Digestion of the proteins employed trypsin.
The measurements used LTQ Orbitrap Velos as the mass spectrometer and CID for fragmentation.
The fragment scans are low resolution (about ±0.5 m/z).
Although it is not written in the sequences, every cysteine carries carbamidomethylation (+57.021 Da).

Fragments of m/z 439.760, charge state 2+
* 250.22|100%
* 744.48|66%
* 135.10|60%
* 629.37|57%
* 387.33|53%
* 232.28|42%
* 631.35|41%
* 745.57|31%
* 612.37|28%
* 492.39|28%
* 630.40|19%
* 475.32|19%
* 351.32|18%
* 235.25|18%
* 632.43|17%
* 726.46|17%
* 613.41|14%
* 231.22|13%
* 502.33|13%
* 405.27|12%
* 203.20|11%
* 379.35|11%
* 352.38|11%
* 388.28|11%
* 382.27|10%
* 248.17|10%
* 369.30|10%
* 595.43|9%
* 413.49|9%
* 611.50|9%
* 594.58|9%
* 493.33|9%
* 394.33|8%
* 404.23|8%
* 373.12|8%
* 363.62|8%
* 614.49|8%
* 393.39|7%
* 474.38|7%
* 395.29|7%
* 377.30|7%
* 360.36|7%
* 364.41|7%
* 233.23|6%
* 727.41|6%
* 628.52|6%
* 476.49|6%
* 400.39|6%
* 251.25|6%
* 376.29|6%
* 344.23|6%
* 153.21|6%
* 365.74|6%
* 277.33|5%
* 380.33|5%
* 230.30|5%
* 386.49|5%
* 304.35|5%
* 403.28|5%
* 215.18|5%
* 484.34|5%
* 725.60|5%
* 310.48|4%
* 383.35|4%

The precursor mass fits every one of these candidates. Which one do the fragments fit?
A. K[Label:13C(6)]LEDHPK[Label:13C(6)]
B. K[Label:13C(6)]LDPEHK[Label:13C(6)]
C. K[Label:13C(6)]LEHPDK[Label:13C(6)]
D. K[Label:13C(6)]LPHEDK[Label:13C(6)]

A, namely K[Label:13C(6)]LEDHPK[Label:13C(6)].

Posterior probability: 99%
Peak labels: y(1) = 153.21, y(2) = 250.22, y(3) = 387.33, y(4) = 502.33, y(5) = 631.35, y(6) = 744.48, b(2) = 248.17, b(3) = 377.30, b(4) = 492.39, b(5) = 629.37, b(6) = 726.46, y(1)-H2O = 135.10, y(2)-H2O = 232.28, y(3)-H2O = 369.30, y(4)-H2O = 484.34, b(2)-H2O = 230.30, b(2)-NH3 = 231.22, b(3)-NH3 = 360.36, b(4)-H2O = 474.38, b(4)-NH3 = 475.32, b(5)-NH3 = 612.37, y(3) M+1 = 388.28, b(4)-NH3 M+1 = 476.49, b(4) M+1 = 493.33, b(5)-NH3 M+1 = 613.41, b(5) M+1 = 630.40, y(5) M+1 = 632.43, y(6) M+1 = 745.57